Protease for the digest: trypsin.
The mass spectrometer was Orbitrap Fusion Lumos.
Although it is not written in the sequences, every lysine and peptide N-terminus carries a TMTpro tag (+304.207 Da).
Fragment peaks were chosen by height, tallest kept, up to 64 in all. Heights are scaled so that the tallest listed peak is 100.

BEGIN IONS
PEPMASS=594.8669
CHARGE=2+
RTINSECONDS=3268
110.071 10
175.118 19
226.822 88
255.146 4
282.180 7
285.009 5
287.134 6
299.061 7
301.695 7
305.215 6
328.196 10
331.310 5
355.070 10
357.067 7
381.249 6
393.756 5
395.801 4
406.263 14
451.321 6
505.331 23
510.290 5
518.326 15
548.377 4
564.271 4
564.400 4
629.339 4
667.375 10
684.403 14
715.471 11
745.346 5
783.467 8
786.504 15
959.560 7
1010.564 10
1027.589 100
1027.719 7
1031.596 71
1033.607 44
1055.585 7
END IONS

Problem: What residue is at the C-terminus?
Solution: Arginine, i.e. R.

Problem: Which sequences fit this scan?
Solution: TVPLAVER
How sure: high

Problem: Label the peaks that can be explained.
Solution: y1 175.118, PLA internal 282.180, y2-NH3 287.134, tag ion 305.215, VPLA internal 381.249, b1 406.263, b2 505.331, PLAVE internal 510.290, y6-NH3 667.375, y6 684.403, b4 715.471, y7 783.467, b5 786.504

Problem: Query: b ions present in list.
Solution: b1, b2, b4 and b5.

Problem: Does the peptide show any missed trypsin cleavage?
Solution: Missed cleavages: none.